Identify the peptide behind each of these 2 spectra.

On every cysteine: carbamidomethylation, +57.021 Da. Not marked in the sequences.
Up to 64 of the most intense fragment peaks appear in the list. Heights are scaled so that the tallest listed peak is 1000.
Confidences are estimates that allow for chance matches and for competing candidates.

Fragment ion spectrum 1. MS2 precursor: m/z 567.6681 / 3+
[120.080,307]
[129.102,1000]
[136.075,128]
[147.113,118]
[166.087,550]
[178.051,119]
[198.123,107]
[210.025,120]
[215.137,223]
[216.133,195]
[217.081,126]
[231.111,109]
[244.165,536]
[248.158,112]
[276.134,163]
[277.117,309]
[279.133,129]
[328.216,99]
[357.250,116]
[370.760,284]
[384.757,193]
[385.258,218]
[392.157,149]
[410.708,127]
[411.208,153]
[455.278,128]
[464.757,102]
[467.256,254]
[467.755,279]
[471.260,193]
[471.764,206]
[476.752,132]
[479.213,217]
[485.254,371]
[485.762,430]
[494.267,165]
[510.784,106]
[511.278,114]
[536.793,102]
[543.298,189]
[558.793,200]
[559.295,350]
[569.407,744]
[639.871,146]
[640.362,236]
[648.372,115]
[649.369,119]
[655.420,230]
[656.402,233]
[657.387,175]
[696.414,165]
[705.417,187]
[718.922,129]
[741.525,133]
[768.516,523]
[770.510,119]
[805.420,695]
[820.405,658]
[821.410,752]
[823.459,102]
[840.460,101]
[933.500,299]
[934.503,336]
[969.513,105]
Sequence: KRLVSALIGEEKETK
Probability correct: 85%
Close rivals: none
Ions assigned:
129.102 y1-H2O
147.113 y1
248.158 y2
328.216 b6++
384.757 b7++
410.708 y7++
467.256 y8++
467.755 y8++ M+1
655.420 b6
718.922 b13-NH3++
768.516 b7
820.405 y7
933.500 y8
934.503 y8 M+1

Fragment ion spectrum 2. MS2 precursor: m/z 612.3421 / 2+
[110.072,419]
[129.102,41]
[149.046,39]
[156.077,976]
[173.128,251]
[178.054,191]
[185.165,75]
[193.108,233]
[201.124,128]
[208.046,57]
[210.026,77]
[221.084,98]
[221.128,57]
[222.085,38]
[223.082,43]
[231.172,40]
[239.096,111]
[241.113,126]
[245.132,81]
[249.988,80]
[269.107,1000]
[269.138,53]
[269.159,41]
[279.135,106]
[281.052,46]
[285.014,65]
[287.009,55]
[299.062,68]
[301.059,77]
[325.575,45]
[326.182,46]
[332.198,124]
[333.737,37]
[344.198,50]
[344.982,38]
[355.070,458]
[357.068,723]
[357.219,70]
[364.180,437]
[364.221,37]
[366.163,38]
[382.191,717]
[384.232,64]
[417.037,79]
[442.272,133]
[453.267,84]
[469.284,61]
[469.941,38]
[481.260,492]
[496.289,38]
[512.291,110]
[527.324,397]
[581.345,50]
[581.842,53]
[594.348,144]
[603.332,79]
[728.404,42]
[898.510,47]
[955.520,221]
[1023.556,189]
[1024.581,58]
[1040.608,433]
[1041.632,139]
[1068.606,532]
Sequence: SLEELRVAGIH
Probability correct: 95%
Close rivals: none
Ions assigned:
110.072 immonium H
156.077 y1
173.128 a2
201.124 b2
269.159 y2
326.182 y3
496.289 y5
512.291 y9++
603.332 prec-H2O++
728.404 b6
898.510 b8
955.520 b9
1023.556 y9
1040.608 a10
1068.606 b10

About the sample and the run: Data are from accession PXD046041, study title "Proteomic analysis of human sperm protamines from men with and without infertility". The origin of the sample is Homo sapiens. The peptides result from digestion with chymotrypsin. Measurements were performed with Orbitrap Fusion Lumos as the instrument.